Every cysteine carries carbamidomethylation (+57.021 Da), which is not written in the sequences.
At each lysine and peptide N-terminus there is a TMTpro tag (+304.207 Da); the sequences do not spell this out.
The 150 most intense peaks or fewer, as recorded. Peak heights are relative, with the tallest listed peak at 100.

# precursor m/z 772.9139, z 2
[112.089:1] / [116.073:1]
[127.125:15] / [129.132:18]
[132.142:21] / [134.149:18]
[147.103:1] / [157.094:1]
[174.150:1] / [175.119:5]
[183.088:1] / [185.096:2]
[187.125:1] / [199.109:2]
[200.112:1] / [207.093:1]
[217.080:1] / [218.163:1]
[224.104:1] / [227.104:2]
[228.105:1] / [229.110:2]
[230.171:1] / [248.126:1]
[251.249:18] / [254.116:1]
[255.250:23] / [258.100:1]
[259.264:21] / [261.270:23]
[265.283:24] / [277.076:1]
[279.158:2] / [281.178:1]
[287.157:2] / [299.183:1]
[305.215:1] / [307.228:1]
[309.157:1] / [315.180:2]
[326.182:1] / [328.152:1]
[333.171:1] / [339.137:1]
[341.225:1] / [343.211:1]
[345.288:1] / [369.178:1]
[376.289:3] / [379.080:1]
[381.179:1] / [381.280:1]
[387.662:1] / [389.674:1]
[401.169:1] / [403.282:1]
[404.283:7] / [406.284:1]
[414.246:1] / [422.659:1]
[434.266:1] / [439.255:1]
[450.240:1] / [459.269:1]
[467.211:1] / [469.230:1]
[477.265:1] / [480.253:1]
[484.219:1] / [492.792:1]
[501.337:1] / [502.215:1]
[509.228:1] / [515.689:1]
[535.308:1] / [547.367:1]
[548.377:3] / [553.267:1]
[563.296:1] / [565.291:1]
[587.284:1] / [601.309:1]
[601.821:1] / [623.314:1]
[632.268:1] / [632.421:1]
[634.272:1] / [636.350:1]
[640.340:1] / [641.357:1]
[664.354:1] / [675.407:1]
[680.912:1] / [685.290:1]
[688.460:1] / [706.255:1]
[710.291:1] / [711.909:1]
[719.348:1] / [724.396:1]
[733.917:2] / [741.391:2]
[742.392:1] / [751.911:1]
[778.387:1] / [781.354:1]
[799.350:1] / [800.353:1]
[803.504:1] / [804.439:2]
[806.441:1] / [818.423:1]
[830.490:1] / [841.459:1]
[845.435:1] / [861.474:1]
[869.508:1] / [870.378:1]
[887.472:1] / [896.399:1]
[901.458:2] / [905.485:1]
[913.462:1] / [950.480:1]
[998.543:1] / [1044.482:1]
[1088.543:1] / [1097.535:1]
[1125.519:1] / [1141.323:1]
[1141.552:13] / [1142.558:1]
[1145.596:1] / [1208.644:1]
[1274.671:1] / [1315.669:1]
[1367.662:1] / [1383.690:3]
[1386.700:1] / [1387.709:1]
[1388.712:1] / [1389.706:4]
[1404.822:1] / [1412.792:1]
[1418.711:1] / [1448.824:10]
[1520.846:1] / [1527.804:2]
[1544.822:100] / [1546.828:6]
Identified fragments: 175.119 [y1] | 343.211 [y3] | 414.246 [y4] | 640.340 [y6] | 741.391 [y7] | 1044.482 [y10] | 1141.552 [y11] | 404.283 [b1] | 501.337 [b2] | 675.407 [b4] | 804.439 [b5] | 905.485 [b6] | 326.182 [y3-NH3] | 623.314 [y6-NH3] | 887.472 [b6-H2O] | 376.289 [a1] | 1544.822 [p] | 305.215 [cleaved tag] | 127.125 [reporter ion] | 129.132 [reporter ion] | 132.142 [reporter ion] | 134.149 [reporter ion] | 742.392 [y7 M+1] | 1142.558 [y11 M+1]
First choice: VPSSETPEAAPR
Est. probability: 0.90
Monoisotopic mass: 1543.8167 Da
Error: -2.2 ppm
Share of listed intensity explained: 51%
Bond coverage: 8 of 11
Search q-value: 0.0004
Residues the ladder does not order: P7-E8, A10-P11

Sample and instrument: Material from Cricetulus griseus was analysed. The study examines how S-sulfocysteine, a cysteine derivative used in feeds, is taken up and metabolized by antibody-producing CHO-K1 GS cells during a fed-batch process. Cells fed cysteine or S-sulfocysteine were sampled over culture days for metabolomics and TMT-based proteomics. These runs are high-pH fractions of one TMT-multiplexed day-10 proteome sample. Sample details: run type: fraction series; strain: CHO-K1 GS; material: cells; extract: tryptic peptides, high pH reversed-phase fraction; fraction: fraction 1. Enzyme used for proteolysis: trypsin. What were the spectra measured on? timsTOF Pro.